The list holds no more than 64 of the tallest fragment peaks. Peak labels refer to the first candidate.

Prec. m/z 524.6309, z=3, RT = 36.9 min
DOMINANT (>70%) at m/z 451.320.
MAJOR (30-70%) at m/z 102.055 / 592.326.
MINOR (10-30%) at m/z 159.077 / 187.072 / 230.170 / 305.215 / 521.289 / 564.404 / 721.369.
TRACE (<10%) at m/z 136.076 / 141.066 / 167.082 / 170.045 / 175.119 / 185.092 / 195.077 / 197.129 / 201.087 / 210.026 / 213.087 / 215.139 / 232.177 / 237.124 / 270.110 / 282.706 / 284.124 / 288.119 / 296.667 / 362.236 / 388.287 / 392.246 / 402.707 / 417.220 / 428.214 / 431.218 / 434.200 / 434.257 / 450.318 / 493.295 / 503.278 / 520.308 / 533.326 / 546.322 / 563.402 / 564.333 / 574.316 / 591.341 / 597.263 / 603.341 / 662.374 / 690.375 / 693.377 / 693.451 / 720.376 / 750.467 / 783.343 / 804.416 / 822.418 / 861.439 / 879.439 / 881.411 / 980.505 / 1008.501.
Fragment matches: 451.32 -> y1 +K(tmtpro), 564.40 -> y2 +I, 282.71 -> y2^2, 693.45 -> y3 +E, 750.47 -> y4 +G, 392.25 -> b1 +(tmtpro)-S, 521.29 -> b2 +Q(deam), 592.33 -> b3 +A, 721.37 -> b4 +E, 822.42 -> b5 +T, 879.44 -> b6 +G, 503.28 -> b2-18, 574.32 -> b3-18, 493.30 -> a2, 564.33 -> a3, 693.38 -> a4, 141.07 -> int. TG-18, 159.08 -> int. TG, 187.07 -> int. GE, 201.09 -> int. Q(deam)A, 270.11 -> int. ETG-18, 288.12 -> int. ETG, 102.06 -> Imm-E, 305.22 -> tag ion
What it could be:
* (tmtpro)-SQ(deam)AETGEIK(tmtpro) (99%)
Monoisotopic mass: 1570.8699 Da
Precursor error: +0.6 ppm
Intensity explained: 69%
Bonds covered: 8 of 8
Protein match: Ribulose bisphosphate carboxylase large chain (rbcL, O03042)
Protein positions: 228-236

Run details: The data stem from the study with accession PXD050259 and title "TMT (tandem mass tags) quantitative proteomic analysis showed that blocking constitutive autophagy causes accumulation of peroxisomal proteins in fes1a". This sample is of Arabidopsis thaliana origin. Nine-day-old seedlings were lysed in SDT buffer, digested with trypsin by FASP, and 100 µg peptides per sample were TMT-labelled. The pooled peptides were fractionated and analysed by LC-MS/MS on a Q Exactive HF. Recorded for this sample: material: seedlings; medium: MS solid medium. The digestion used trypsin. Note that the data were acquired on Q Exactive HF with HCD fragmentation.